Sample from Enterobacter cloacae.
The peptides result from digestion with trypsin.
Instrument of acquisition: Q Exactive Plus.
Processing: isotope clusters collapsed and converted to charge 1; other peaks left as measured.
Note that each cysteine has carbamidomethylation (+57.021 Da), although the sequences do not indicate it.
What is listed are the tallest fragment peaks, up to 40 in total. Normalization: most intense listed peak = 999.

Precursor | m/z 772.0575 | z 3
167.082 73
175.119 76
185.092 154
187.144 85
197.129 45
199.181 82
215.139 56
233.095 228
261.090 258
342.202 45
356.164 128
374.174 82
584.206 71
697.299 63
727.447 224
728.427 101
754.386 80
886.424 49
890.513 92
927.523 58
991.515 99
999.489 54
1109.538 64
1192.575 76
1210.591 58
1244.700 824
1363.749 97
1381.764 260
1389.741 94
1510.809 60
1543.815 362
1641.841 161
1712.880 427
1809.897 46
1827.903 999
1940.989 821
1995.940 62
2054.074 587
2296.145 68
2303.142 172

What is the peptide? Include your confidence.
EMLLDAMEHPEKYPQLTIR
Estimated confidence: confident

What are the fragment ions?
[(175.12, "y1"), (187.14, "internal-LT-CO"), (197.13, "internal-LT-H2O"), (215.14, "internal-LT"), (233.10, "a2"), (261.09, "b2"), (342.20, "internal-LLD"), (356.16, "b3-H2O"), (374.17, "b3"), (727.45, "y6"), (890.51, "y7"), (1244.70, "y10"), (1363.75, "y11-H2O"), (1381.76, "y11"), (1510.81, "y12"), (1641.84, "y13"), (1712.88, "y14"), (1809.90, "y15-H2O"), (1827.90, "y15"), (1940.99, "y16"), (2054.07, "y17")]